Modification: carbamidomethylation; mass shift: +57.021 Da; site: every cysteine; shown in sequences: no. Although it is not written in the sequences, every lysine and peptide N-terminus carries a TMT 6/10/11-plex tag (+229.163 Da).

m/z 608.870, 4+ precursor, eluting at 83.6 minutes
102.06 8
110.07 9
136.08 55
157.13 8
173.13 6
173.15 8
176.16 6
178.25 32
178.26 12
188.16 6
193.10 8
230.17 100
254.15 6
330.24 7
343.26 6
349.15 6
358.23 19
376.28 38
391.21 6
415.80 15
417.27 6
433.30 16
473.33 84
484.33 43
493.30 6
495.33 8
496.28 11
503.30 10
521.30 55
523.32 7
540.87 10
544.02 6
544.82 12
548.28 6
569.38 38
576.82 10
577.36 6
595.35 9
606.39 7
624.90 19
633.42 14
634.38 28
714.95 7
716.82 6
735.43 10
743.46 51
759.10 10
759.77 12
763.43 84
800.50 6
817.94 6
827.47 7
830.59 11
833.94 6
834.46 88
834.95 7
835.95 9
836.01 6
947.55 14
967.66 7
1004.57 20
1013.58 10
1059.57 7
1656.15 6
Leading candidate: QYLEAIGYQGIHKPK (99%)
PTMs: only the fixed ones; Formula: C105[13C]12H185N24[15N]3O28; Theoretical neutral mass: 2431.4196 Da; Share of listed intensity explained: 74%; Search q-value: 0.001; Measured neutral mass: 2431.451 Da; Stretches of unproven order: none
Identified fragments:
102.06 8 immonium E
110.07 9 immonium H
136.08 55 immonium Y
157.13 8 n/a
173.13 6 n/a
173.15 8 n/a
176.16 6 n/a
178.25 32 n/a
178.26 12 n/a
188.16 6 n/a
193.10 8 n/a
230.17 100 cleaved tag
254.15 6 n/a
330.24 7 a1
343.26 6 n/a
349.15 6 int. GYQ
358.23 19 b1
376.28 38 y1
391.21 6 n/a
415.80 15 y3^2
417.27 6 n/a
433.30 16 n/a
473.33 84 y2
484.33 43 y4^2
493.30 6 a2
495.33 8 int. HK
496.28 11 n/a
503.30 10 n/a
521.30 55 b2
523.32 7 n/a
540.87 10 y5^2
544.02 6 n/a
544.82 12 n/a
548.28 6 n/a
569.38 38 y6^2
576.82 10 n/a
577.36 6 n/a
595.35 9 n/a
606.39 7 a3
624.90 19 y7-NH3^2
633.42 14 y7^2
634.38 28 b3
714.95 7 y8^2
716.82 6 n/a
735.43 10 a4
743.46 51 y9^2
759.10 10 n/a
759.77 12 n/a
763.43 84 b4
800.50 6 n/a
817.94 6 n/a
827.47 7 n/a
830.59 11 y3
833.94 6 n/a
834.46 88 b5
834.95 7 n/a
835.95 9 n/a
836.01 6 n/a
947.55 14 b6
967.66 7 y4
1004.57 20 b7
1013.58 10 n/a
1059.57 7 n/a
1656.15 6 n/a

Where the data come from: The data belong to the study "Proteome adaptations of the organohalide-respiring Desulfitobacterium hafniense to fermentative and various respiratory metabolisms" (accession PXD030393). The specimen is from Desulfitobacterium hafniense DCB-2. The sample: strain: DCB-2; material: cells; extract: OFF-Gel peptide fraction; fraction: 11. Protease used: trypsin. Precursors were fragmented using HCD; instrument: Orbitrap Fusion Lumos.